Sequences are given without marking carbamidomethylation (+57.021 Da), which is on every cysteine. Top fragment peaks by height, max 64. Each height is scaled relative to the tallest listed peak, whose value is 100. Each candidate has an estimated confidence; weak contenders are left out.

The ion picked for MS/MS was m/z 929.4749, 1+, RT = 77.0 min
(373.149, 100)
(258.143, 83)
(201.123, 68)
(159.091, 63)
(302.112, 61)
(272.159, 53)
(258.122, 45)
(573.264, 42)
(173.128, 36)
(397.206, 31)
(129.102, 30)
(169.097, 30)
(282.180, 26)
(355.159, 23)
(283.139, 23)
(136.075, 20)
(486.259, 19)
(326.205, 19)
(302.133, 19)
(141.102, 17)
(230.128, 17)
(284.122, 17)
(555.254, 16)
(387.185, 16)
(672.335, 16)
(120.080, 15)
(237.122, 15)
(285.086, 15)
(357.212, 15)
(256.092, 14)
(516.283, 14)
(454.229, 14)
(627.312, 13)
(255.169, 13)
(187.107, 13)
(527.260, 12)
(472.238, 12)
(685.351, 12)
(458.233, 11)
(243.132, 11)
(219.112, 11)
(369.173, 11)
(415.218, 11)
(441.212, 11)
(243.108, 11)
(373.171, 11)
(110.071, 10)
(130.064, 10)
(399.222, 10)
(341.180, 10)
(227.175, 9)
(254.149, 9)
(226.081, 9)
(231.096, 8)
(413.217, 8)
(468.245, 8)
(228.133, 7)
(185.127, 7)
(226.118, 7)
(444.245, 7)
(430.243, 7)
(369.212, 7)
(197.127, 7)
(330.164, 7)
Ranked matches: {"SLAWDVPAA": 0.99}
Mods: none; Chemical formula: C43H64N10O13; Precursor error: +2.4 ppm; Intensity explained: 41%; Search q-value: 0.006; Protein match: Fatty acid synthase (FASN, P49327); Protein positions: 839-847; Residues whose order the peaks leave open: S1-L2, P7-A9
Annotation:
(373.149, 100) = AWD internal
(258.143, 83) = y3
(201.123, 68) = b2
(159.091, 63) = immonium W
(302.112, 61) = ?
(272.159, 53) = b3
(258.122, 45) = ?
(573.264, 42) = b5
(173.128, 36) = a2
(397.206, 31) = ?
(129.102, 30) = ?
(169.097, 30) = ?
(282.180, 26) = ?
(355.159, 23) = ?
(283.139, 23) = ?
(136.075, 20) = ?
(486.259, 19) = ?
(326.205, 19) = ?
(302.133, 19) = ?
(141.102, 17) = ?
(230.128, 17) = ?
(284.122, 17) = ?
(555.254, 16) = b5-H2O
(387.185, 16) = ?
(672.335, 16) = b6
(120.080, 15) = ?
(237.122, 15) = ?
(285.086, 15) = ?
(357.212, 15) = y4
(256.092, 14) = ?
(516.283, 14) = ?
(454.229, 14) = y5-H2O
(627.312, 13) = ?
(255.169, 13) = ?
(187.107, 13) = ?
(527.260, 12) = ?
(472.238, 12) = y5
(685.351, 12) = ?
(458.233, 11) = b4
(243.132, 11) = ?
(219.112, 11) = ?
(369.173, 11) = ?
(415.218, 11) = ?
(441.212, 11) = ?
(243.108, 11) = ?
(373.171, 11) = ?
(110.071, 10) = ?
(130.064, 10) = ?
(399.222, 10) = ?
(341.180, 10) = ?
(227.175, 9) = ?
(254.149, 9) = ?
(226.081, 9) = ?
(231.096, 8) = ?
(413.217, 8) = ?
(468.245, 8) = ?
(228.133, 7) = ?
(185.127, 7) = ?
(226.118, 7) = ?
(444.245, 7) = ?
(430.243, 7) = a4
(369.212, 7) = ?
(197.127, 7) = ?
(330.164, 7) = ?

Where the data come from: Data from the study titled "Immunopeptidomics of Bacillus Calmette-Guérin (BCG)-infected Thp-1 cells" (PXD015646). PMA-differentiated THP-1 cells infected with BCG-GFP; lysis, immunoprecipitation with W6/32 (HLA class I), acid elution, RP-HPLC cleanup into two pooled fractions (odd/even); nanoLC-MS/MS on Orbitrap Fusion Lumos, HCD, searched with no enzyme specificity. Sample conditions: organism: Homo sapiens infected with Mycobacterium bovis BCG; strain: THP-1; material: macrophage-like cells (PMA-differentiated); treatment: infection with BCG-GFP; extract: HLA class I-bound peptides (W6/32 immunoprecipitation); fraction: pooled even HPLC fractions. No protease digestion was performed before the peptides were measured. MS/MS acquired on Orbitrap Fusion Lumos.